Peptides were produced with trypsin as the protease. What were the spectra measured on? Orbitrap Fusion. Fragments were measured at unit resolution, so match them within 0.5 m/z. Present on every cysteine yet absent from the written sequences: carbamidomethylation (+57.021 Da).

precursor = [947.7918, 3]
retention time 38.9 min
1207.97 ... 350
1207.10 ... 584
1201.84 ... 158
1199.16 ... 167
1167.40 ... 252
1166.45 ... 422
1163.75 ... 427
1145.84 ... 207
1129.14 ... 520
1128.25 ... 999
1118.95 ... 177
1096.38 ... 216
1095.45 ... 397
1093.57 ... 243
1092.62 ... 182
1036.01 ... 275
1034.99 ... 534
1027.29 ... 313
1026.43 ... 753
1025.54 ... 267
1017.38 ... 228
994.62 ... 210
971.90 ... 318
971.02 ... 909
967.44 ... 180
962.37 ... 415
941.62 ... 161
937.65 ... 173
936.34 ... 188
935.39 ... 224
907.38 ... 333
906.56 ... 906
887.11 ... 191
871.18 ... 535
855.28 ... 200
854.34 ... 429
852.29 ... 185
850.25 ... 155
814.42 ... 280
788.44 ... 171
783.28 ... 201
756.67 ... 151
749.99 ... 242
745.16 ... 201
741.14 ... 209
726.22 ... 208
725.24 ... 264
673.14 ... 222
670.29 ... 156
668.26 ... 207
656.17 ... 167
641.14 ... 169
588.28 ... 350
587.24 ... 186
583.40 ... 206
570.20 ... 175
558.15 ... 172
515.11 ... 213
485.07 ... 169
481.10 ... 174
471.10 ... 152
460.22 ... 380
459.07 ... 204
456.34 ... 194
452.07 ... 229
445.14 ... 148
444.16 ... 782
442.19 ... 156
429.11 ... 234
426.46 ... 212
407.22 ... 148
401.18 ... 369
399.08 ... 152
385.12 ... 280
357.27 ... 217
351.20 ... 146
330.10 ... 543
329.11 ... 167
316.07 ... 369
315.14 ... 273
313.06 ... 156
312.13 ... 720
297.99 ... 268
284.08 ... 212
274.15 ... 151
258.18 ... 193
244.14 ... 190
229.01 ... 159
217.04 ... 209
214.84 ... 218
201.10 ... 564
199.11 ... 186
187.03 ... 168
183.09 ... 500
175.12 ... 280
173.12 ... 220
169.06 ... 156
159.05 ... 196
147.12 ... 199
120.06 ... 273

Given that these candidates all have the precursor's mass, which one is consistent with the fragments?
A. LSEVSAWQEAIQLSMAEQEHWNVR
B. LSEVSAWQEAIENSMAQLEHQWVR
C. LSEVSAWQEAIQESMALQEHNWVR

The answer is B. b and y ions matched: 16 for A, 23 for B and 17 for C.

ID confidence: 99%
Peak annotations:
| m/z | ion |
|---|---|
| 159.05 | Imm-W |
| 173.12 | a2 |
| 175.12 | y1 |
| 183.09 | b2-H2O |
| 201.10 | b2 |
| 274.15 | y2 |
| 312.13 | b3-H2O |
| 330.10 | b3 |
| 429.11 | b4 |
| 442.19 | y3-H2O |
| 460.22 | y3 |
| 587.24 | b6 |
| 588.28 | y4 |
| 725.24 | y5 |
| 749.99 | y12++ |
| 814.42 | y13++ |
| 854.34 | y6 |
| 855.28 | y6 isotope |
| 871.18 | y14++ |
| 906.56 | y15++ |
| 967.44 | y7 |
| 971.02 | y16++ |
| 994.62 | b18++ |
| 1034.99 | y17++ |
| 1095.45 | y8 |
| 1096.38 | y8 isotope |
| 1128.25 | y18++ |
| 1163.75 | y19++ |
| 1166.45 | y9 |
| 1167.40 | y9 isotope |
| 1207.10 | y20++ |